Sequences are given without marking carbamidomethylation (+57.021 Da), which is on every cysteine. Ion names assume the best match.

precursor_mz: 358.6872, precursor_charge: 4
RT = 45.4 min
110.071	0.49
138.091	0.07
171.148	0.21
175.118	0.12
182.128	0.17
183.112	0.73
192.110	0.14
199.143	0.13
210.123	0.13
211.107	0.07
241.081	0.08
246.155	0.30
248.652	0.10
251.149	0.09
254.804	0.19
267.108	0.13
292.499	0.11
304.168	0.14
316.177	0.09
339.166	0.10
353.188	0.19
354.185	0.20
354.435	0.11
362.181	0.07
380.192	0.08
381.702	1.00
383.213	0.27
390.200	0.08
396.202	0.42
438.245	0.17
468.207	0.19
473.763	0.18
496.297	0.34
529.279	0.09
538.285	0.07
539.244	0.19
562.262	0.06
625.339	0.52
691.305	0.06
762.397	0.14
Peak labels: y1 +R = 175.118, y2 +A = 246.155, y3 +H = 383.213, y3^2+ = 192.110, y4 +L = 496.297, y4^2+ = 248.652, y5 +Q[+0.9840] = 625.339, y6 +H = 762.397, y6^2+ = 381.702, y6^3+ = 254.804, y7^2+ +L = 438.245, y7^3+ = 292.499, y8^2+ +A = 473.763, y8^3+ = 316.177, y9^2+ +E = 538.285, b10^3+ = 396.202, y9-H2O^2+ = 529.279, b2-H2O = 210.123, b2-NH3 = 211.107, b3-H2O = 339.166, b4-H2O = 468.207, b5-H2O = 539.244, precursor-H2O^4+ = 354.185, precursor-NH3^4+ = 354.435, int LH = 251.149, int HQ[+0.9840] = 267.108, int LHQ[+0.9840] = 380.192, immonium H = 110.071
Sequence: QVEEALHQ[+0.9840]LHAR
Chance of being right: 0.99
Not ruled out: none close
Chemical formula: C61H98N20O20; Calculated monoisotopic mass: 1430.7266 Da; Precursor error: -4.8 ppm; Neutral mass: 1430.720 Da; Order not shown by the fragments: Q1-E3

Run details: Source organism: Homo sapiens. Digested with trypsin. The fragmentation method was HCD.